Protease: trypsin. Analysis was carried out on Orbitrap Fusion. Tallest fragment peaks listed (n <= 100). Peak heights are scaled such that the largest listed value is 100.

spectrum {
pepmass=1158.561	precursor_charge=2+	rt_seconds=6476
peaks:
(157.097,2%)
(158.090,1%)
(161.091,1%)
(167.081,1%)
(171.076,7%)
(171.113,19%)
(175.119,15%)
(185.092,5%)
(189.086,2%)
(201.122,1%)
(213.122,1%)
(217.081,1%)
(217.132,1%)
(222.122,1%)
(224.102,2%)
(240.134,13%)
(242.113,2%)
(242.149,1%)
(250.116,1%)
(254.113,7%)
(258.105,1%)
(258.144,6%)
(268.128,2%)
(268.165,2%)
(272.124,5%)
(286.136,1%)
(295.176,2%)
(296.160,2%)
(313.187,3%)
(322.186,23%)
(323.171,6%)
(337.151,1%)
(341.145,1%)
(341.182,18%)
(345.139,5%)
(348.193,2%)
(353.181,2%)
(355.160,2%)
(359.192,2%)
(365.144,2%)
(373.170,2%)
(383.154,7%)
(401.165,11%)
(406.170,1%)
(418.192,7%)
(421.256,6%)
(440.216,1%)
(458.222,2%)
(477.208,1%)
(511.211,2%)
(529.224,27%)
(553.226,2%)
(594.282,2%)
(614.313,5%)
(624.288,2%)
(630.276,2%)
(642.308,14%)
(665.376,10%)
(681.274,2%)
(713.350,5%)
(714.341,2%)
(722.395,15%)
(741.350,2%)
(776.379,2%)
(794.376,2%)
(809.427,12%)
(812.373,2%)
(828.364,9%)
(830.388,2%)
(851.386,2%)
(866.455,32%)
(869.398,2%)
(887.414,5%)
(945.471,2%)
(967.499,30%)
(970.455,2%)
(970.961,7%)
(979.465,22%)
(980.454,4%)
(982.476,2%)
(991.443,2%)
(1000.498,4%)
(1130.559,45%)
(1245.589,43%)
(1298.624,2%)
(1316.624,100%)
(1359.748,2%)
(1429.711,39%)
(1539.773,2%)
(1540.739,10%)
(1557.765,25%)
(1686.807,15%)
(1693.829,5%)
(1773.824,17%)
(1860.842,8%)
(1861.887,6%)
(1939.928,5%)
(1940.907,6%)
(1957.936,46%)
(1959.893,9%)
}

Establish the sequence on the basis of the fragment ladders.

Precursor (2+) at m/z 1158.561: neutral mass 2315.107 Da.

Series: y; read from: C-terminus; start: water plus a proton (19.018):
y1 175.119: +156.101 = R
y2 322.186: +147.067 = F
y3 421.256: +99.070 = V
y5 665.376: +244.120 = a mass that would fit F + P, or L/I + M
y6 722.395: +57.019 = G
y7 809.427: +87.032 = S
y8 866.455: +57.028 = G
y9 967.499: +101.044 = T
y10 1130.559: +163.060 = Y
y11 1245.589: +115.030 = D
y12 1316.624: +71.035 = A
y13 1429.711: +113.087 = L/I
y14 1557.765: +128.054 = Q
y15 1686.807: +129.042 = E
y16 1773.824: +87.017 = S
How far from the last y ion to MH+? 542.29 = an unresolved gap

b ladder as read from the N-terminus, with a proton (1.007) as the base:
b2 171.113: +170.106 = a mass that would fit A + V, or G + L/I
b3 258.144: +87.031 = S
b4 359.192: +101.048 = T
b? 887.414: +528.222 = an unresolved gap
b? 1000.498: +113.084 = L/I

The complement of y 1773.824 lies 184.11 from b 359.192: a mass that would fit A + L/I

Result: [170.106]ST[184.11]SEQLADYTGSG[244.120]VFR, incomplete where a mass is shown. Read L as L or I.

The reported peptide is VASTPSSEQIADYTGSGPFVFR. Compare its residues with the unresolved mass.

VA accounts for the 170.106 gap (calc. 170.106).
PS accounts for the 184.11 gap (calc. 184.085).
PF accounts for the 244.120 gap (calc. 244.121).
Its calculated mass is 2315.107 Da, and the precursor gives 2315.107.

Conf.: confident, 99%
Annotated peaks: 175.119: y(1), 322.186: y(2), 421.256: y(3), 665.376: y(5), 722.395: y(6), 809.427: y(7), 866.455: y(8), 967.499: y(9), 1130.559: y(10), 1245.589: y(11), 1316.624: y(12), 1429.711: y(13), 1557.765: y(14), 1686.807: y(15), 1773.824: y(16), 1957.936: y(18), 979.465: y(18)++, 171.113: b(2), 258.144: b(3), 359.192: b(4), 887.414: b(9), 1000.498: b(10), 158.090: y(1)-NH3, 1298.624: y(12)-H2O, 1539.773: y(14)-H2O, 1540.739: y(14)-NH3, 1939.928: y(18)-H2O, 1940.907: y(18)-NH3, 970.455: y(18)-H2O++, 970.961: y(18)-NH3++, 240.134: b(3)-H2O, 341.182: b(4)-H2O, 741.350: b(8)-H2O, 869.398: b(9)-H2O, 982.476: b(10)-H2O, 157.097: internal PS-CO, 161.091: internal ST-CO, 167.081: internal PS-H2O, 171.076: internal ST-H2O, 185.092: internal PS, 189.086: internal ST, 217.081: internal SE, 224.102: internal SGP-H2O, 242.113: internal SGP, 242.149: internal QI, 254.113: internal PSS-H2O, 272.124: internal PSS, 313.187: internal QIA, 345.139: internal SEQ, 373.170: internal STPS, 401.165: internal PSSE, 458.222: internal SEQI, 529.224: internal PSSEQ, 642.308: internal PSSEQI